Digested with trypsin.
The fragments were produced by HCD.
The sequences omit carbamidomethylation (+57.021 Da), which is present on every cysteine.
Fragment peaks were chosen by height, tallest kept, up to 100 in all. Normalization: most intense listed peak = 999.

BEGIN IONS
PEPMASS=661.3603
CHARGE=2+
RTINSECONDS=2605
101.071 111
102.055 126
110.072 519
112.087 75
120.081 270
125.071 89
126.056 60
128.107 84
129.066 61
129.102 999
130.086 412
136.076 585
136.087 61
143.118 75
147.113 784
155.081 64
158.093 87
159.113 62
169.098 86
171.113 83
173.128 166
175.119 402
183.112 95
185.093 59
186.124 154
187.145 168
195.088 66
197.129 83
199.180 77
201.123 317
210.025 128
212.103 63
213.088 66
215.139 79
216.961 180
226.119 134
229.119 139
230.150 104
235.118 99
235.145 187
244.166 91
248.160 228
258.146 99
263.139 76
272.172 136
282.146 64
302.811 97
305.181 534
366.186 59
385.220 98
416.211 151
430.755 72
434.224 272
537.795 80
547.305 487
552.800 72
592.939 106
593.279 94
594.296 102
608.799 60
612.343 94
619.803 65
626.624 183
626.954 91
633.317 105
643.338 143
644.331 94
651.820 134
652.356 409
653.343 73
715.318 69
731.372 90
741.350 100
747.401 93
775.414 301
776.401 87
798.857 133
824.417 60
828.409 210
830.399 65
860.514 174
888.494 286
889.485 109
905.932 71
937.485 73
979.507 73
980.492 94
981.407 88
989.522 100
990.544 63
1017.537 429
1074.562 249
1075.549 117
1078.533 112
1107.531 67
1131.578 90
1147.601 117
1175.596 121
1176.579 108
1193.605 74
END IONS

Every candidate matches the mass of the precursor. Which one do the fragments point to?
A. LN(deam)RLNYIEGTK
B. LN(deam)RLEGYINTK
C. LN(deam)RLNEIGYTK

Answer: A

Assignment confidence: 98%
Assignments: {"E immonium": 102.06, "R-NH3 immonium": 112.09, "y1-H2O+": 129.10, "y1-NH3+": 130.09, "Y immonium": 136.08, "y1+": 147.11, "a2+": 201.12, "b2+": 229.12, "y2-H2O+": 230.15, "y2+": 248.16, "y3+": 305.18, "b3+": 385.22, "y4-H2O+": 416.21, "y4+": 434.22, "y5+": 547.31, "b5+": 612.34, "prec-H2O++": 652.36, "b6+": 775.41, "y7+": 824.42, "b7+": 888.49, "y8+": 937.49, "b8+": 1017.54, "b9+": 1074.56, "b10+": 1175.60}